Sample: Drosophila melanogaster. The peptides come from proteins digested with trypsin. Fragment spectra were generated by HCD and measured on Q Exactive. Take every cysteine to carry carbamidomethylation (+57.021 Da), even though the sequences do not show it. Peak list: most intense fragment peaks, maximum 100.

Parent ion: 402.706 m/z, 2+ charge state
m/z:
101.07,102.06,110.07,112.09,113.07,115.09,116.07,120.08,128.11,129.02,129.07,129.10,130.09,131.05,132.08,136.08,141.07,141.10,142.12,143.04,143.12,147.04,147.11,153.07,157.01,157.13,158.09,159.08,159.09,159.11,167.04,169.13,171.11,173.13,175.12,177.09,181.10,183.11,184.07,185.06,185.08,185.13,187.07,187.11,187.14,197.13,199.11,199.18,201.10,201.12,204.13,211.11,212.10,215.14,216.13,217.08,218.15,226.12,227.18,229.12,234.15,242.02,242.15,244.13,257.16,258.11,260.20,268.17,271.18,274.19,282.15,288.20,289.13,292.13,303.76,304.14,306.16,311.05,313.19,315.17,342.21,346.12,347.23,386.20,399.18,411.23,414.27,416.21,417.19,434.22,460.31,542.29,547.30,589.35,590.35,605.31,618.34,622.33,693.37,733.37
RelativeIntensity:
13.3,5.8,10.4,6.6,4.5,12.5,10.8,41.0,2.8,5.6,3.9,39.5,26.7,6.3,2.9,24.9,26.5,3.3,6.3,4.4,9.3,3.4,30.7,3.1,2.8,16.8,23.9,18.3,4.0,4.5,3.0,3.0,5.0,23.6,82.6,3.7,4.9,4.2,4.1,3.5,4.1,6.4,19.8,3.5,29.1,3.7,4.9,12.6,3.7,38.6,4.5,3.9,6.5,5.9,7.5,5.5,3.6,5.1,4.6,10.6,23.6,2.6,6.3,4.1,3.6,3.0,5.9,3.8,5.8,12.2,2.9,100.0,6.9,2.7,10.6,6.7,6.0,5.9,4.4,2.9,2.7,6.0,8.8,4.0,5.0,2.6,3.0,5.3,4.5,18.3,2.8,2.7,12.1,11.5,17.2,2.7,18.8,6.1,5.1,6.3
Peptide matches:
1. ADALQMR (99%)
Calculated mass: 803.3960 Da | Bond coverage: 6 of 6 | Order taken from the database: none
Explained peaks: 175.12 -> y1, 306.16 -> y2, 434.22 -> y3, 547.30 -> y4, 618.34 -> y5, 733.37 -> y6, 187.07 -> b2, 258.11 -> b3, 158.09 -> y1-NH3, 289.13 -> y2-NH3, 416.21 -> y3-H2O, 417.19 -> y3-NH3, 159.08 -> a2, 313.19 -> internal ALQ, 101.07 -> Q immonium, 112.09 -> R-NH3 immonium